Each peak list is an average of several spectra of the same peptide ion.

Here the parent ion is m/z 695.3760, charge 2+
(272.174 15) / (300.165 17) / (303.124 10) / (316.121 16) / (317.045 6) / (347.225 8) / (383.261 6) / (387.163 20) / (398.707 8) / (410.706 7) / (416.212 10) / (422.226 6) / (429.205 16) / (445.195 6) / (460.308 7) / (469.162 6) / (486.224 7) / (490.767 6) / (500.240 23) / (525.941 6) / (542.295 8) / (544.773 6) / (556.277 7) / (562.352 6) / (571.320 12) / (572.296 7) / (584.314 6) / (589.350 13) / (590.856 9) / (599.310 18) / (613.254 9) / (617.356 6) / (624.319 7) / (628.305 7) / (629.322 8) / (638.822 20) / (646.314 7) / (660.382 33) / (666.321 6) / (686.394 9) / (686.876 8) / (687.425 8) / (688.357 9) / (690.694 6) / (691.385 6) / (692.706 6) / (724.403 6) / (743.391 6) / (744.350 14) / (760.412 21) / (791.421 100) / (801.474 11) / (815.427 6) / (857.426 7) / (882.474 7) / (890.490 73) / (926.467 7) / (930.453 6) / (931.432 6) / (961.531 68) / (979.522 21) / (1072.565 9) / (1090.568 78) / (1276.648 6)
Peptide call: IWEAVMAELLSK (very strong, 99%)
Mods: none; Residues whose order the peaks leave open: L10-K12
Annotation: 791.421 [y(7)], 1090.568 [y(10)], 890.490 [y(8)], 961.531 [y(9)], 660.382 [y(6)], 500.240 [b(4)], 638.822 [y(11)++], 387.163 [internal WEA], 599.310 [b(5)], 300.165 [b(2)], 429.205 [b(3)], 316.121 [internal WE], 272.174 [a(2)], 589.350 [y(5)], 571.320 [a(5)], 1072.565 [y(10)-H2O], 347.225 [y(3)], 486.224 [internal WEAV], 460.308 [y(4)], 1276.648 [y(11)]

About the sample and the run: Taxon: Zea mays. Spectra were acquired by CID fragmentation.